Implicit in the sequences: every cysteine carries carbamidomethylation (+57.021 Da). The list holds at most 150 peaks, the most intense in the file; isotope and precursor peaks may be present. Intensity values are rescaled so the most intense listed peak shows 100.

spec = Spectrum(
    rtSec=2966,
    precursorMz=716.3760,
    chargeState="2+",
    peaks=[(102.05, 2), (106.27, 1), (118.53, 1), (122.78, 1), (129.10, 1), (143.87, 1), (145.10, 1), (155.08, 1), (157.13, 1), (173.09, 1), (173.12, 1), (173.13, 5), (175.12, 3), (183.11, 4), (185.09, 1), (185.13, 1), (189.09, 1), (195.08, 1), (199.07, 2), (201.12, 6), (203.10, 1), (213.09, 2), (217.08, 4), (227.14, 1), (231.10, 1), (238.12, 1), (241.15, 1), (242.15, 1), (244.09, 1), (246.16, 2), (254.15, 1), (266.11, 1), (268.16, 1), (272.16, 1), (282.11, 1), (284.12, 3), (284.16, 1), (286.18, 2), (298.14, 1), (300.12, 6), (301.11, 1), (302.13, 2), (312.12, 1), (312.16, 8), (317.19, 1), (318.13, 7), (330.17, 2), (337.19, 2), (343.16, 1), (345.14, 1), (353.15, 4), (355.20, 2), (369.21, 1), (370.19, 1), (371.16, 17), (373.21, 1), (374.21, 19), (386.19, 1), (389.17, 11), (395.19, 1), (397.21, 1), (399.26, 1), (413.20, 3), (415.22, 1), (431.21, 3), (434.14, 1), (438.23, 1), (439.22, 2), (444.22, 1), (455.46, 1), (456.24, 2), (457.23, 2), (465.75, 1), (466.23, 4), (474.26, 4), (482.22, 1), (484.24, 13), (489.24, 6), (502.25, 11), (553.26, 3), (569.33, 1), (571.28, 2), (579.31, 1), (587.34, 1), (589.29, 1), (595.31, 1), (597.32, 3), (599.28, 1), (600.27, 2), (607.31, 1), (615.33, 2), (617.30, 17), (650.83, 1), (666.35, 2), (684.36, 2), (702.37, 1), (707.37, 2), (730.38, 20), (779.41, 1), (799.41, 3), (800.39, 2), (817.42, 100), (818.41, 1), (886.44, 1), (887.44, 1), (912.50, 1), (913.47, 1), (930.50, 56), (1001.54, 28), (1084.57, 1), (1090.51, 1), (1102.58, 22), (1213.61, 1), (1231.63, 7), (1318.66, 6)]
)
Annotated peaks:
  175.12 y1+ +R
  246.16 y2+ +A
  317.19 y3+ +A
  374.21 y4+ +G
  489.24 y5+ +D
  617.30 y6+ +Q
  730.38 y7+ +L
  817.42 y8+ +S
  930.50 y9+ +I
  465.75 y9++
  1001.54 y10+ +A
  1102.58 y11+ +T
  1231.63 y12+ +E
  1318.66 y13+ +S
  201.12 b2+ +IS
  330.17 b3+ +E
  431.21 b4+ +T
  502.25 b5+ +A
  615.33 b6+ +I
  702.37 b7+ +S
  599.28 y6-H2O+
  600.27 y6-NH3+
  799.41 y8-H2O+
  800.39 y8-NH3+
  912.50 y9-H2O+
  913.47 y9-NH3+
  1084.57 y11-H2O+
  1213.61 y12-H2O+
  607.31 y12-H2O++
  650.83 y13-H2O++
  183.11 b2-H2O+
  312.16 b3-H2O+
  413.20 b4-H2O+
  484.24 b5-H2O+
  597.32 b6-H2O+
  684.36 b7-H2O+
  173.13 a2+
  474.26 a5+
  587.34 a6+
  707.37 prec-H2O++
  145.10 TA-CO internal
  155.08 TA-H2O internal
  157.13 AI-CO internal
  173.09 TA internal
  185.13 AI internal
  189.09 SE-CO internal
  199.07 SE-H2O internal
  203.10 ET-CO internal
  213.09 ET-H2O internal
  217.08 SE internal
  231.10 ET internal
  242.15 LQ internal
  244.09 QD internal
  254.15 AIS-H2O internal
  268.16 TAI-H2O internal
  272.16 AIS internal
  284.12 ETA-H2O internal
  286.18 TAI internal
  300.12 SET-H2O internal
  301.11 QDG internal
  302.13 ETA internal
  318.13 SET internal
  373.21 TAIS internal
  389.17 SETA internal
  415.22 ETAI internal
  102.05 imm E
  818.41 y8+ isotope
Proposed peptide: ISETAISLQDGAAR
Probability correct: 0.99
PTMs: none | Formula: C59H102N18O23 | Mass error: +0.6 ppm | Backbone bonds with an ion: 13 of 13 | Protein: K(+) efflux antiporter 2 (KIW84_045189, A0A9D4XHX9) | Position in protein: 154-167 | Residues whose order the peaks leave open: none

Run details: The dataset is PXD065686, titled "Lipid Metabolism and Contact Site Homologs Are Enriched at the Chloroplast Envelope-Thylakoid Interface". The specimen is from Lathyrus oleraceus. The sample: material: chloroplast membrane fraction; extract: sucrose gradient membrane fraction, in-gel tryptic digest. Enzyme: trypsin. Which instrument? Orbitrap Eclipse.